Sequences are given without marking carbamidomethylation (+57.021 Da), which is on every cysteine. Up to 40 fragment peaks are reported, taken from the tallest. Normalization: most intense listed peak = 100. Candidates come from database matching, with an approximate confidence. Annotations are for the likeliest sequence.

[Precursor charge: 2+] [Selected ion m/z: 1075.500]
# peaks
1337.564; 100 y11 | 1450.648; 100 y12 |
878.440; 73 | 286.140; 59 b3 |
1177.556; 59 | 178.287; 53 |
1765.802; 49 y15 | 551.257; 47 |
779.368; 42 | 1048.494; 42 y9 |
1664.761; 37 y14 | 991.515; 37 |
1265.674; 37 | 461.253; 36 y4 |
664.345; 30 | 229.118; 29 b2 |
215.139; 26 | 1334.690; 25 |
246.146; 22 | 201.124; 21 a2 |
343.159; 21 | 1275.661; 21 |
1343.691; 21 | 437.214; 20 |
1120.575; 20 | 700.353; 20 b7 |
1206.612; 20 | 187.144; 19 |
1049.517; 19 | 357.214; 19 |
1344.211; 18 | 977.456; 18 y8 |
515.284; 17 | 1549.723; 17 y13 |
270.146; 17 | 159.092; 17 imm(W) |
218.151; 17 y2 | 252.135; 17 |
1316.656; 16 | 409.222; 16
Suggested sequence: DLGVTDVLCEACDQLGWAK (confidence 99%)
Modified residues: only the fixed ones | Molecular formula: C91H144N24O32S2 | Monoisotopic mass: 2148.9820 Da | Measured neutral mass: 2148.985 Da

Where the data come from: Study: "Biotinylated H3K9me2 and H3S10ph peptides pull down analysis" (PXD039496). The analysed material came from Mus musculus. Conditions of this sample: strain: EGFP-SSC cell line; material: spermatogonial stem cell lysate; time: 48 h differentiation co-culture; extract: biotin-streptavidin peptide pull-down, on-bead digest. The proteins underwent trypsin digestion. The instrument in this experiment was Orbitrap Fusion Lumos. Fragment m/z values are singly charged equivalents where a charge could be assigned, and as recorded otherwise.